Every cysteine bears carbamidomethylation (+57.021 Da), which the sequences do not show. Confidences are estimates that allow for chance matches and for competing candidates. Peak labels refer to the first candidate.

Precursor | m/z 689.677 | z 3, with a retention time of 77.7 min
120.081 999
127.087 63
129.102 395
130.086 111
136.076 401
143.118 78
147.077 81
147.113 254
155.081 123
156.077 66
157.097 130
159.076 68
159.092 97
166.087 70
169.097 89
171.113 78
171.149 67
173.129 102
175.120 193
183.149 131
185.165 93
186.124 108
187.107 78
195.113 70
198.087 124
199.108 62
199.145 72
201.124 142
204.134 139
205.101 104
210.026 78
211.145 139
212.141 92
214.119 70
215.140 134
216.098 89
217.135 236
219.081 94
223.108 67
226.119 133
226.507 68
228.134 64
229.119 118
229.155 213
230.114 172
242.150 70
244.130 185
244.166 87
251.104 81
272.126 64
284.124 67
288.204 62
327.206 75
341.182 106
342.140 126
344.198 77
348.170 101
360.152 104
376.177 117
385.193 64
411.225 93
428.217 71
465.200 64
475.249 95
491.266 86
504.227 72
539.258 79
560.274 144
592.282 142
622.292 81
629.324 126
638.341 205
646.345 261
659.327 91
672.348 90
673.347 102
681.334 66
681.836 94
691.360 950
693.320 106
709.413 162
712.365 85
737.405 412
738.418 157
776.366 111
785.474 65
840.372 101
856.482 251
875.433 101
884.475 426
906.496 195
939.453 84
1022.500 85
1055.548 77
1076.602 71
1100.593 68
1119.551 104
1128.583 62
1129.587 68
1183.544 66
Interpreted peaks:
y1 +K: 147.113
y2 +G: 204.134
y4 +GD: 376.177
y5 +V: 475.249
y6 +M[+15.9949]: 622.292
y7 +A: 693.320
y8 +M[+15.9949]: 840.372
y11 +PFV: 1183.544
y11²⁺: 592.282
b3 +NNR: 385.193
b6 +PGV: 638.341
b7 +V: 737.405
b8 +F: 884.475
b9²⁺ +P: 491.266
b10 +F: 1128.583
y1-H2O: 129.102
y1-NH3: 130.086
y2-H2O: 186.124
y2-NH3: 187.107
y7-CH4SO: 629.324
y9-CH4SO: 875.433
y10-CH4SO: 1022.500
y11-CH4SO: 1119.551
a7: 709.413
a8: 856.482
a10: 1100.593
int VGD: 272.126
int VFP: 344.198
immonium F: 120.081
b10 isotope: 1129.587
Putative peptide: NNRPGVVFPFVM[+15.9949]AM[+15.9949]VGDGK
Confidence: very strong
Alternative assignments: n/a
Modified residues: oxidation on M12 and oxidation on M14; Molecular formula: C91H143N25O26S2; Explained intensity: 38%; Cleavages seen: 13 of 18; Precursor neutral mass: 2066.009 Da; Residues whose order the peaks leave open: N1-R3, P4-V6, G16-D17

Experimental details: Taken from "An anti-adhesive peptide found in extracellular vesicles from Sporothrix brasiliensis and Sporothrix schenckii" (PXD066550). The biological material was derived from Sporothrix sp. Proteins were subjected to digestion with trypsin. Spectra were recorded on Orbitrap Exploris 480 using HCD fragmentation.